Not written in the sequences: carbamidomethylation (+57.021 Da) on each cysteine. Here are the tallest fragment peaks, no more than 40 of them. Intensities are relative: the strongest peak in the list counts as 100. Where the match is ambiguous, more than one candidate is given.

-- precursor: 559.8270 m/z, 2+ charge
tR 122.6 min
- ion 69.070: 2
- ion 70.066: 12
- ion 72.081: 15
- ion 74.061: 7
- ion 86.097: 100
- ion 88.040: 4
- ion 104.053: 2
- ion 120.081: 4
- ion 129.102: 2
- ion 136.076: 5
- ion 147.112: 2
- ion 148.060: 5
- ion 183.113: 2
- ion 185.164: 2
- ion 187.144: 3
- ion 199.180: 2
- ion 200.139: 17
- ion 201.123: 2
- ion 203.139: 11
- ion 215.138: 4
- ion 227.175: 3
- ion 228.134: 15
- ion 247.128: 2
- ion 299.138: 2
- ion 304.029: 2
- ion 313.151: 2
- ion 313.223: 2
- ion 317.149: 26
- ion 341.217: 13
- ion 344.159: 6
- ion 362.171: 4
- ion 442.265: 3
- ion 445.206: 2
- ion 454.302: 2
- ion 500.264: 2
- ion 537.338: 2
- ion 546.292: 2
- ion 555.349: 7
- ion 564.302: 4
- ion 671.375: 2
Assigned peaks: 203.139: y2, 564.302: y5, 228.134: b2, 341.217: b3, 454.302: b4, 555.349: b5, 546.292: y5-H2O, 537.338: b5-H2O, 200.139: a2, 313.223: a3, 187.144: int LT-CO, 199.180: int LI-CO, 215.138: int LT, 227.175: int LI, 344.159: int TPY-H2O, 362.171: int TPY, 70.066: imm. P, 74.061: imm. T, 86.097: imm. L/I, 136.076: imm. Y
Match: NLILTPYTIA (confidence 99%)
Modifications: none
Chemical formula: C53H87N11O15
Share of listed intensity explained: 72%
Bond coverage: 5 of 9
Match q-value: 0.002
Source protein: Large subunit ribosomal protein L14e (CNAG_04799, J9VSL1)
Protein's organism: Cryptococcus neoformans
Neutral mass: 1117.639 Da
Specificity: one end was not made by the enzyme
Order taken from the database: N1-L2, P6-T8, I9-A10

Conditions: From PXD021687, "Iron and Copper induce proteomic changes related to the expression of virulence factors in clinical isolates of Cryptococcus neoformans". Sample species: Cryptococcus neoformans VNI. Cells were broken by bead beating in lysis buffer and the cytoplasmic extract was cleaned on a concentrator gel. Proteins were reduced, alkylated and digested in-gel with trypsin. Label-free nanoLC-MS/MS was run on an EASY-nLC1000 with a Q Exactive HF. Sample conditions: strain: clinical isolate 2807 (VNI); material: cytoplasmic protein extract of yeast cells; medium: minimal medium. The protease used was trypsin. Spectrometer: Q Exactive HF.